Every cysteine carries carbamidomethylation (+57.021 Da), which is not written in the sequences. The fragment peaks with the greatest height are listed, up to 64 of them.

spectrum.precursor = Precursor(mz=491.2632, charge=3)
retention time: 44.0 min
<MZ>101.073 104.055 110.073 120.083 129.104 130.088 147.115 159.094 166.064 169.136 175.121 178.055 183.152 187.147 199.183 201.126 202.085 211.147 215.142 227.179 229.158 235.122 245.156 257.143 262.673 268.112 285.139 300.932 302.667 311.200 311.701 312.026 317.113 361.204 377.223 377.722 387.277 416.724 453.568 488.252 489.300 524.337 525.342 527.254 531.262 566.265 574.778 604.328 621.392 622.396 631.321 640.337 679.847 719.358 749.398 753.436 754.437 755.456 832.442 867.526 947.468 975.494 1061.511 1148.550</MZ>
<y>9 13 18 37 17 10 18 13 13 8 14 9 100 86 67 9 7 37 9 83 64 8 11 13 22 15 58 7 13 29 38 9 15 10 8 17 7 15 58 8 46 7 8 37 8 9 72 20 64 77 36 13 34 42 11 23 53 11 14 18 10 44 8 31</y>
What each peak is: y1-H2O 129.104 | y1-NH3 130.088 | y1 147.115 | imm(W) 159.094 | a2 183.152 | b2 211.147 | y3^2 245.156 | y4^2 302.667 | internal SND 317.113 | y6^2 416.724 | y11^3 453.568 | y3 489.300 | internal PISND 527.254 | y8^2 531.262 | y9-NH3^2 566.265 | y9^2 574.778 | y4 604.328 | y10^2 631.321 | b6 640.337 | y11^2 679.847 | y5 719.358 | y6 832.442 | y7 947.468 | y8 1061.511 | y9 1148.550
Assignment: IPISNDLDDWRK (firm, 99%)
Formula: C65H102N18O21 | Theoretical neutral mass: 1470.7467 Da | Mass error: +14.3 ppm | Organism: Carnobacterium divergens | Observed mass: 1470.768 Da | Order taken from the database: W10-R11

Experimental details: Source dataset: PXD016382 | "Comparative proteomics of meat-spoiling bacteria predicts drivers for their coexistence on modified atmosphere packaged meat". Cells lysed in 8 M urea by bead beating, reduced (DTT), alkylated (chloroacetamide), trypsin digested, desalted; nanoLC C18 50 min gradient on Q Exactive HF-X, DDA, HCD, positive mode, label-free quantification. Conditions of this sample: material: bacterial cells; medium: meat simulation medium; time: exponential growth phase. Cleaved with trypsin. Data were collected with HCD fragmentation on Q Exactive HF-X.